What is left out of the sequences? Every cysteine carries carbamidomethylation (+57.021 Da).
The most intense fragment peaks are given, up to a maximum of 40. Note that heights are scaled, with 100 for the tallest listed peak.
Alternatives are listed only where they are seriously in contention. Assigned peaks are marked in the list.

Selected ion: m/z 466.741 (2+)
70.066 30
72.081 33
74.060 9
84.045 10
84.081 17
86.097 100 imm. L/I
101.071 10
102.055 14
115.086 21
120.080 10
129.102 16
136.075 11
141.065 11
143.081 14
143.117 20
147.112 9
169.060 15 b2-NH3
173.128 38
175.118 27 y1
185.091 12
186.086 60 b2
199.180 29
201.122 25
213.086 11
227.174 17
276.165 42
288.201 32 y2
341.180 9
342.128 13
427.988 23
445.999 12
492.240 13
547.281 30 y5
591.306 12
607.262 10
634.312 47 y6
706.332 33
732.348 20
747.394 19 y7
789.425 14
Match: ANLSGSDLR (high, 99%)
PTMs: none; Calculated monoisotopic mass: 931.4723 Da; Share of listed intensity explained: 37%; Cleavages seen: 5 of 8; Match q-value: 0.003; Precursor neutral mass: 931.467 Da; Order not fixed by the main ion series: A1-N2, G5-D7

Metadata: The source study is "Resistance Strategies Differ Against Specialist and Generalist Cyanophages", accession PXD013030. The sample: organism: Synechococcus; treatment: cyanophage infection. The proteins had been digested by trypsin. Precursors were fragmented using HCD; instrument: Q Exactive.